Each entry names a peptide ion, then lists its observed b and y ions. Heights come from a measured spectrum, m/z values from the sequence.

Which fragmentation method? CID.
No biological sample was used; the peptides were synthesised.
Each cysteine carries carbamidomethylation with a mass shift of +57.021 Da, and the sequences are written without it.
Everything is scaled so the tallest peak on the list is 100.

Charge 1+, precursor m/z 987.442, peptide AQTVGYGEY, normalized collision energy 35
1. 301.151=1 (b3+)
2. 311.124=1 (y2+)
3. 368.145=3 (y3+)
4. 400.219=2 (b4+)
5. 457.241=6 (b5+)
6. 531.209=8 (y4+)
7. 588.230=31 (y5+)
8. 620.304=17 (b6+)
9. 677.325=7 (b7+)
10. 687.298=24 (y6+)
11. 788.346=100 (y7+)
12. 806.368=53 (b8+)
13. 916.405=1 (y8+)

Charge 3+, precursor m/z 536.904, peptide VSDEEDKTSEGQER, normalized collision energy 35
1. 175.119=2 (y1+)
2. 187.108=8 (b2+)
3. 245.124=2 (y4++)
4. 302.135=2 (b3+)
5. 304.162=3 (y2+)
6. 309.646=1 (y5++)
7. 353.162=2 (y6++)
8. 402.175=1 (b7++)
9. 403.686=3 (y7++)
10. 431.177=3 (b4+)
11. 432.220=4 (y3+)
12. 452.698=2 (b8++)
13. 467.733=3 (y8++)
14. 489.242=21 (y4+)
15. 496.214=3 (b9++)
16. 525.247=75 (y9++)
17. 560.220=3 (b5+)
18. 560.736=3 (b10++)
19. 589.246=1 (b11++)
20. 589.768=16 (y10++)
21. 618.284=12 (y5+)
22. 653.276=2 (b12++)
23. 654.289=22 (y11++)
24. 675.247=3 (b6+)
25. 705.316=9 (y6+)
26. 711.803=100 (y12++)
27. 717.797=1 (b13++)
28. 755.319=96 (y13++)
29. 803.342=2 (b7+)
30. 806.364=2 (y7+)
31. 904.389=3 (b8+)
32. 934.459=1 (y8+)
33. 991.421=1 (b9+)
34. 1049.486=1 (y9+)
35. 1120.464=1 (b10+)
36. 1178.528=1 (y10+)
37. 1307.571=1 (y11+)

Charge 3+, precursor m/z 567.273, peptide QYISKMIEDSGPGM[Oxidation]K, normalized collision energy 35
1. 176.088=1 (y3++)
2. 224.615=7 (y4++)
3. 253.126=4 (y5++)
4. 292.129=10 (b2+)
5. 294.148=4 (y2+)
6. 296.642=6 (y6++)
7. 351.170=4 (y3+)
8. 354.155=13 (y7++)
9. 376.194=1 (b6++)
10. 405.213=7 (b3+)
11. 418.676=15 (y8++)
12. 432.736=3 (b7++)
13. 448.222=43 (y4+)
14. 475.218=22 (y9++)
15. 492.245=6 (b4+)
16. 497.257=7 (b8++)
17. 505.244=51 (y5+)
18. 540.739=63 (y10++)
19. 592.276=31 (y6+)
20. 598.287=4 (b10++)
21. 604.786=26 (y11++)
22. 620.340=2 (b5+)
23. 626.798=2 (b11++)
24. 648.302=100 (y12++)
25. 675.324=3 (b12++)
26. 704.844=49 (y13++)
27. 707.303=49 (y7+)
28. 777.352=5 (b14++)
29. 786.376=5 (y14++)
30. 836.345=26 (y8+)
31. 864.465=2 (b7+)
32. 949.430=2 (y9+)
33. 993.507=1 (b8+)
34. 1208.565=1 (y11+)
35. 1252.588=1 (b11+)
36. 1295.597=1 (y12+)

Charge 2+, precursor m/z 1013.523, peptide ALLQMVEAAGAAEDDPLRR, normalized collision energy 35
1. 298.213=1 (b3+)
2. 331.220=1 (y2+)
3. 426.271=2 (b4+)
4. 444.304=1 (y3+)
5. 541.357=100 (y4+)
6. 550.278=1 (y10++)
7. 557.312=4 (b5+)
8. 621.315=7 (y12++)
9. 656.380=37 (b6+)
10. 656.384=37 (y5+)
11. 685.837=2 (y13++)
12. 735.371=3 (y14++)
13. 771.411=7 (y6+)
14. 785.423=8 (b7+)
15. 856.460=15 (b8+)
16. 900.453=4 (y7+)
17. 921.462=7 (y17++)
18. 926.467=3 (b18++)
19. 927.497=17 (b9+)
20. 971.490=6 (y8+)
21. 984.518=11 (b10+)
22. 1042.528=1 (y9+)
23. 1055.555=15 (b11+)
24. 1099.549=5 (y10+)
25. 1126.593=11 (b12+)
26. 1170.586=3 (y11+)
27. 1241.623=7 (y12+)
28. 1255.635=4 (b13+)
29. 1370.662=6 (b14+)
30. 1370.666=6 (y13+)
31. 1469.734=2 (y14+)
32. 1485.689=16 (b15+)
33. 1582.742=1 (b16+)
34. 1600.775=1 (y15+)
35. 1695.826=1 (b17+)
36. 1851.927=7 (b18+)

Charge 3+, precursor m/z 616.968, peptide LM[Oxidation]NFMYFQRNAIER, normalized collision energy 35
1. 175.119=1 (y1+)
2. 209.126=1 (y3++)
3. 261.127=4 (b2+)
4. 304.162=1 (y2+)
5. 375.170=2 (b3+)
6. 379.717=1 (y6++)
7. 417.246=1 (y3+)
8. 443.746=2 (y7++)
9. 488.283=1 (y4+)
10. 517.281=5 (y8++)
11. 522.238=2 (b4+)
12. 598.812=5 (y9++)
13. 602.326=2 (y5+)
14. 624.289=1 (b9++)
15. 653.279=1 (b5+)
16. 664.332=19 (y10++)
17. 681.310=1 (b10++)
18. 716.829=1 (b11++)
19. 737.867=15 (y11++)
20. 758.427=1 (y6+)
21. 773.371=1 (b12++)
22. 794.888=100 (y12++)
23. 816.342=1 (b6+)
24. 837.892=1 (b13++)
25. 868.406=13 (y13++)
26. 886.485=1 (y7+)
27. 963.410=1 (b7+)
28. 1033.554=1 (y8+)
29. 1091.469=1 (b8+)
30. 1247.570=1 (b9+)
31. 1432.650=1 (b11+)

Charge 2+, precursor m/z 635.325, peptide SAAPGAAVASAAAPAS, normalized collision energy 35
1. 230.114=19 (b3+)
2. 274.140=53 (y3+)
3. 327.166=4 (b4+)
4. 345.177=38 (y4+)
5. 384.188=2 (b5+)
6. 416.214=8 (y5+)
7. 455.225=12 (b6+)
8. 487.251=8 (y6+)
9. 526.262=25 (b7+)
10. 574.283=30 (y7+)
11. 625.330=49 (b8+)
12. 645.320=34 (y8+)
13. 696.367=26 (b9+)
14. 744.389=27 (y9+)
15. 783.400=11 (b10+)
16. 815.426=15 (y10+)
17. 854.437=14 (b11+)
18. 886.463=1 (y11+)
19. 925.474=67 (b12+)
20. 943.484=1 (y12+)
21. 996.511=96 (b13+)
22. 1040.537=100 (y13+)
23. 1093.564=1 (b14+)
24. 1111.574=1 (y14+)
25. 1164.601=1 (b15+)
26. 1182.611=1 (y15+)